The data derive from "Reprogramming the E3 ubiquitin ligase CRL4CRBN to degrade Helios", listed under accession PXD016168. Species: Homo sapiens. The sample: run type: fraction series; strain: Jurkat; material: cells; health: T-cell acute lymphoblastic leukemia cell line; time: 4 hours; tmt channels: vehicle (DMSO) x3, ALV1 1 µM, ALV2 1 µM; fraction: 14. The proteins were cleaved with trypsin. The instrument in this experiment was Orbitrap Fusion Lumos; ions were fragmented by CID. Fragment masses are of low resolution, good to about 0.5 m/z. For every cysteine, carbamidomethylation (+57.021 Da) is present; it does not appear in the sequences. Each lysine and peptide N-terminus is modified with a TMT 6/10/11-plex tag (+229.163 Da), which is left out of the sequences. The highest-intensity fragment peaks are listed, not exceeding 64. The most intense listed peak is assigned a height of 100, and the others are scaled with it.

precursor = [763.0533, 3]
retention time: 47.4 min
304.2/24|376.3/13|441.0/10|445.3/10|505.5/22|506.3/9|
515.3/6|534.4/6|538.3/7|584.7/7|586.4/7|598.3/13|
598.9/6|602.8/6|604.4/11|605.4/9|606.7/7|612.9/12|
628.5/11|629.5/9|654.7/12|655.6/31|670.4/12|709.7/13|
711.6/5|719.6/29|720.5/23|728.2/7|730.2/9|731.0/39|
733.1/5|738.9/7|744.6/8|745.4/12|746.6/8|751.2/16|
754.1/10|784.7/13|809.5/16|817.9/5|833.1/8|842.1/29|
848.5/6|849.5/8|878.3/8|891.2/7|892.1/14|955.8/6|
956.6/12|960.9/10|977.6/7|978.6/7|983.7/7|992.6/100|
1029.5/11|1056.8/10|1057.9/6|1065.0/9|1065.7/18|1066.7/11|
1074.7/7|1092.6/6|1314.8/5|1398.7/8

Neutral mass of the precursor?
That works out to 2286.138 Da: (m/z − 1.00728) × 3.

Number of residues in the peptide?
Number of residues: 16.

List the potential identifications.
{"HMGDLNGEEADKLDER": 0.98}

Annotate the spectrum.
| m/z | ion |
|---|---|
| 304.2 | y2 |
| 445.3 | y5 2+ or y9 3+ |
| 515.3 | y4-NH3 |
| 598.3 | b9-NH3 2+ or b9-H2O 2+ |
| 602.8 | y8 2+ |
| 670.4 | b4 |
| 809.5 | y12 2+ |
| 878.3 | b12 2+ |
| 960.9 | y15 2+ |
| 983.7 | b14-H2O 2+ |
| 992.6 | b14 2+ |
| 1398.7 | b11 |